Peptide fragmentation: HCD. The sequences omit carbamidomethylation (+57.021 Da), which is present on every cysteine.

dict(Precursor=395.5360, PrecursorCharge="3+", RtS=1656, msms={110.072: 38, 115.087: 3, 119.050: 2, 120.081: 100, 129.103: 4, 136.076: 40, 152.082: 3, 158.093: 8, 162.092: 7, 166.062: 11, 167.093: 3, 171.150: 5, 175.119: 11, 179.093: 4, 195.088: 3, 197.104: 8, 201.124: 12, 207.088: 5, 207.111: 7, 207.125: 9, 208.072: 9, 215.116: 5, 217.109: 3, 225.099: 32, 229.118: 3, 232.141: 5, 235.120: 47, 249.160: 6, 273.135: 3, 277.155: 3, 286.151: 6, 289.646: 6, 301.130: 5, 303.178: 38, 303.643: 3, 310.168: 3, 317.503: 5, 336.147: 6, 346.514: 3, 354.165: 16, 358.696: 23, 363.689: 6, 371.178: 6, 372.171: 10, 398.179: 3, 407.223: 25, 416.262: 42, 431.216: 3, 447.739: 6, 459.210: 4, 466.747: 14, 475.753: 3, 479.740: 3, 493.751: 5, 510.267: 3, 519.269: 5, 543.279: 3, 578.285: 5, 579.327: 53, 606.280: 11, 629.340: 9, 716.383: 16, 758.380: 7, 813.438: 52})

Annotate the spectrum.
110.072 = H immonium; 120.081 = F immonium; 136.076 = Y immonium; 158.093 = y1-17; 175.119 = y1; 197.104 = SH-28 internal; 207.088 = SH-18 internal; 207.111 = a2; 207.125 = HP-28 internal; 215.116 = y2-17; 225.099 = SH internal; 232.141 = y2; 235.120 = HP internal; 249.160 = YL-28 internal; 273.135 = HY-28 internal; 277.155 = YL internal; 286.151 = y3-17; 301.130 = HY internal; 303.178 = y3; 303.643 = b5^2; 317.503 = y8^3; 346.514 = y9^3; 358.696 = y6^2; 372.171 = b3; 407.223 = y7^2; 416.262 = y4; 459.210 = SHPH internal; 475.753 = y8^2; 510.267 = y9-18^2; 519.269 = y9^2; 578.285 = a5; 579.327 = y5; 606.280 = b5; 716.383 = y6; 813.438 = y7

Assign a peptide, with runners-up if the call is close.
1) FSHPHYLAGR	firm